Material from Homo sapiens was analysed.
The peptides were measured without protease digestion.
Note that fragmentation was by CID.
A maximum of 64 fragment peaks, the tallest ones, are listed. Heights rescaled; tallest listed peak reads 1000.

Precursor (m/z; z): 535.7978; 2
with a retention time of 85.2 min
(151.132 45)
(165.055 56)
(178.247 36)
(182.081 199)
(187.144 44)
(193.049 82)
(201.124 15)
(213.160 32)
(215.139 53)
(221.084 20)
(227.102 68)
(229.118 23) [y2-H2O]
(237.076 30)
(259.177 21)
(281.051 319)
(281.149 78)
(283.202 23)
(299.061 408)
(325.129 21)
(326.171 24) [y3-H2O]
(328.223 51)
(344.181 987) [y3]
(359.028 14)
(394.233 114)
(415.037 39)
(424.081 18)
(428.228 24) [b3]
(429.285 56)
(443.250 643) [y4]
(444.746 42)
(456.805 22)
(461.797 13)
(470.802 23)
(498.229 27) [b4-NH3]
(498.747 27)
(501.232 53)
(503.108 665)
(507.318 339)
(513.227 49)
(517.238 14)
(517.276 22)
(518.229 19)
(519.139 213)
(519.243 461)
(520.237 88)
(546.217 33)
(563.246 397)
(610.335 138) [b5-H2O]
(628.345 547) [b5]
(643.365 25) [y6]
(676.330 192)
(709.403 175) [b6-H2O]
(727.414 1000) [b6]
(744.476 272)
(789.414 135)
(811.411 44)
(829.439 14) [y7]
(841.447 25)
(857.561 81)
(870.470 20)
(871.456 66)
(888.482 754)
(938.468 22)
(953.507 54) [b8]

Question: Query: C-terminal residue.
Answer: Valine, symbol V.

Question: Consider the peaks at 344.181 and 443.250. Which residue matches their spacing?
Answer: They sit 99.069 apart, and that matches valine (V) (residue mass 99.068).

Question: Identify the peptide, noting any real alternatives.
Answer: IQWSIVPEV
Match confidence: 0.99
Probable second peptide in the scan: DINGYILVY/2 at m/z 535.28, with y1 182.081, y2 281.149, y3 394.233, y4 507.318, b5 563.246, b6 676.330, b7 789.414, y7 841.447, b8 888.482